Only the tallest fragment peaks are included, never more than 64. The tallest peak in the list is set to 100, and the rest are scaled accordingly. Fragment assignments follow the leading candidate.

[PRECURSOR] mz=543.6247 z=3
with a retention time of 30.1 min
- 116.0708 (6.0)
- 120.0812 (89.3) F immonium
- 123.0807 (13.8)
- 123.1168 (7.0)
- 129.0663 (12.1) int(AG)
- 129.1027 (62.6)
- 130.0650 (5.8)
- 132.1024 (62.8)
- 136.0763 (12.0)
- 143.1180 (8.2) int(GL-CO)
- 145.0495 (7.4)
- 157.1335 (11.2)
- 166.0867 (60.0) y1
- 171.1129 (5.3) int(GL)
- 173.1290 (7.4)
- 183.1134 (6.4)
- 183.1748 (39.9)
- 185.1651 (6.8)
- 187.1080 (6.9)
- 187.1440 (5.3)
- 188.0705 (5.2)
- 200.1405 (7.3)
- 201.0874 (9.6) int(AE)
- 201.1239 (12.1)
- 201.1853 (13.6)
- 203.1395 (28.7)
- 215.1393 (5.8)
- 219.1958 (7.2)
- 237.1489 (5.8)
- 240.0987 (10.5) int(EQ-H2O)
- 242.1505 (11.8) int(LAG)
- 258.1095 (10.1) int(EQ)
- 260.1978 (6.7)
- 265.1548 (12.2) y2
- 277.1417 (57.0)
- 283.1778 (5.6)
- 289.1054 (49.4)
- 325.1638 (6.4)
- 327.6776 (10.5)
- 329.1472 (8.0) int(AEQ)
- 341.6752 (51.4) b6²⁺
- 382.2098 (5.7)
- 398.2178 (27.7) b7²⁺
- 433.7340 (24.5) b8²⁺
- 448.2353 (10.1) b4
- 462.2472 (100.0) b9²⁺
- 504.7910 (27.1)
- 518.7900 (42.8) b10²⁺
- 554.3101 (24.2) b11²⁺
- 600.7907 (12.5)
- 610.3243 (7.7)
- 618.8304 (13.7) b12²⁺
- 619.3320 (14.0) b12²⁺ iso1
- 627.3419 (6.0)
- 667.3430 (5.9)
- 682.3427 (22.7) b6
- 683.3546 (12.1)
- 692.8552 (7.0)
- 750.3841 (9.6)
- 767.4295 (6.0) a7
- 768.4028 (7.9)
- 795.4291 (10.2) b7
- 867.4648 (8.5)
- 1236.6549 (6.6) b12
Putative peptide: RGFSPHLAGLAEQVF 99%
Modified residues: none; Monoisotopic mass: 1627.8471 Da; Mass error: +3.2 ppm; Cleavages seen: 10 of 14; Source protein: Putative Oligoendopeptidase F (NITMOv2_3603, A0A0K2GGB6); Location: 336-350; Organism: Nitrospira moscoviensis

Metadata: Species sampled: Nitrospira moscoviensis. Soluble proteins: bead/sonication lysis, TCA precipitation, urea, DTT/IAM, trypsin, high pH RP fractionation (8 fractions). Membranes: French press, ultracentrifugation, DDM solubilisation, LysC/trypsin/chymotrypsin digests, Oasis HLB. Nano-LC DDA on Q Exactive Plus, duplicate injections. Experimental condition: strain: M-1; genome: NZ_CP011801.1; material: cells; medium: NOB mineral salts medium with nitrite; setting: membrane bioreactor, steady state; extract: membrane protein fraction (DDM solubilised). enzyme=chymotrypsin.